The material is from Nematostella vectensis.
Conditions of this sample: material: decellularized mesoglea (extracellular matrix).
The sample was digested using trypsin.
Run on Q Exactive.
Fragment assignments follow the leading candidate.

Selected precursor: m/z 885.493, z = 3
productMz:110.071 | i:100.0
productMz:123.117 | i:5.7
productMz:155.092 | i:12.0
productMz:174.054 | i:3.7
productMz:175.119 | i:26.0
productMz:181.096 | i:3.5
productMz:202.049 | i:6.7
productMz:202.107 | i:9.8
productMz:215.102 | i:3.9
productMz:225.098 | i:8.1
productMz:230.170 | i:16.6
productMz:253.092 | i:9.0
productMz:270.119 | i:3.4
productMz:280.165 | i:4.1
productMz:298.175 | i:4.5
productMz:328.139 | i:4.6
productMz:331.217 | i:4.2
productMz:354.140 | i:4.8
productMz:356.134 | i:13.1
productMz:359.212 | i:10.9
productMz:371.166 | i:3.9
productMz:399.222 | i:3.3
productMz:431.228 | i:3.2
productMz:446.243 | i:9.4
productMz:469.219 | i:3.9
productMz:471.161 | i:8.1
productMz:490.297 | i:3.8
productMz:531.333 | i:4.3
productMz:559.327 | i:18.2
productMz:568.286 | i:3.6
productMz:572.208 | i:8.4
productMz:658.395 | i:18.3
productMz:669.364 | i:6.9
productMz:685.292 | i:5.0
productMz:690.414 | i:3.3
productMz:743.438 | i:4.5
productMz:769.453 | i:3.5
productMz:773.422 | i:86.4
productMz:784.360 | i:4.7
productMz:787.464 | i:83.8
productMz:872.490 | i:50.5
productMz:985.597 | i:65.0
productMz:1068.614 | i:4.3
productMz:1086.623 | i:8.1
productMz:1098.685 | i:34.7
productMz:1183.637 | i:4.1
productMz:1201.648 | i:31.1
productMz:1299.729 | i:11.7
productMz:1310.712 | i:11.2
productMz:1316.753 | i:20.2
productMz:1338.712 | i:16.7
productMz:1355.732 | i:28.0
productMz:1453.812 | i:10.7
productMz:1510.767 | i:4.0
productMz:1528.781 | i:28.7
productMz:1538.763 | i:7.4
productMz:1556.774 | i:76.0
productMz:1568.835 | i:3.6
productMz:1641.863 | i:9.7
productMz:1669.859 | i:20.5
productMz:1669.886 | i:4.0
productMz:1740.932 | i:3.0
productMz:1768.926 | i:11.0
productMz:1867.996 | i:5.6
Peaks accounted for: y1 at 175.119, y4 at 490.297, y6 at 690.414, y7 at 787.464, y9 at 985.597, y10 at 1098.685, y11 at 1316.753, y12 at 1453.812, y13 at 1568.835, y14 at 1669.886, b1 at 359.212, b2 at 446.243, b3 at 559.327, b4 at 658.395, b5 at 773.422, b6 at 872.490, b8 at 1086.623, b9 at 1201.648, b10 at 1338.712, b11 at 1556.774, b12 at 1669.859, b13 at 1768.926, b14 at 1867.996, y7-H2O at 769.453, y11-NH3 at 1299.729, b8-H2O at 1068.614, b9-H2O at 1183.637, b11-H2O at 1538.763, a1 at 331.217, a3 at 531.333, a10 at 1310.712, a11 at 1528.781, a12 at 1641.863, a13 at 1740.932, VD internal at 215.102, DH-CO internal at 225.098, DH internal at 253.092, VPT-H2O internal at 280.165, VPT internal at 298.175, HW(+31.99)-CO internal at 328.139, TDH internal at 354.140, HW(+31.99) internal at 356.134, PTVT internal at 399.222, W(+31.99)IV internal at 431.228, HW(+31.99)I internal at 469.219, DHW(+31.99) internal at 471.161, HW(+31.99)IV internal at 568.286, TDHW(+31.99) internal at 572.208, imm. H at 110.071, intact tag at 230.170
Proposed sequence: (+229.16)-ESLVDVITDHW(+31.99)IVVPTVTTLR
Match confidence: 90%
Mods: a TMT 6/10/11-plex tag on the N-terminus and dioxidation on W11 | Calculated monoisotopic mass: 2653.4530 Da | Share of listed intensity explained: 90% | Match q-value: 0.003 | Precursor neutral mass: 2653.457 Da